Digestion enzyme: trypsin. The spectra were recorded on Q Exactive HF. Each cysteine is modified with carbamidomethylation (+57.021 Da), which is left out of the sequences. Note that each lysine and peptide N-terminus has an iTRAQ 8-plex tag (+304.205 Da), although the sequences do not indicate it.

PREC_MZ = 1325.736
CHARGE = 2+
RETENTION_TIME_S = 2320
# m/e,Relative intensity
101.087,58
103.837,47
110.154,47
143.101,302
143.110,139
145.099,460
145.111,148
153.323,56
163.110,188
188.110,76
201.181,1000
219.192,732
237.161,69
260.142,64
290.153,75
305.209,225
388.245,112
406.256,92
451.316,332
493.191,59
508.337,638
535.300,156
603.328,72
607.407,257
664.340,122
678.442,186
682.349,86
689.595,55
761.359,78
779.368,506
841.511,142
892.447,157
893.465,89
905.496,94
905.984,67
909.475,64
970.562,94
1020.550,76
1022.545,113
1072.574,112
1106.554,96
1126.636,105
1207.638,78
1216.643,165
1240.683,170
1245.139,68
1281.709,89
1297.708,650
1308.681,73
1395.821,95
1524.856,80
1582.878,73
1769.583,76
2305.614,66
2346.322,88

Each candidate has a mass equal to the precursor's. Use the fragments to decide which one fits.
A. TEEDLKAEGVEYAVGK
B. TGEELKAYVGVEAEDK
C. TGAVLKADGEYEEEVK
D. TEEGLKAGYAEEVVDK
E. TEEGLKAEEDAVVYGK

Option A, TEEDLKAEGVEYAVGK. Matched b and y ions stand at 16 for A, 2 for B, 2 for C, 4 for D and 5 for E.

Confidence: very strong, 99%
Identified fragments:
508.337	y2
779.368	b4
451.316	y1
607.407	y3
305.209	tag ion
678.442	y4
892.447	b5
535.300	b2
841.511	y5
664.340	b3
1022.545	b13(2+)
1126.636	y8
1395.821	b7
905.496	b11(2+)
970.562	y6
406.256	b1
1524.856	b8
761.359	b4-H2O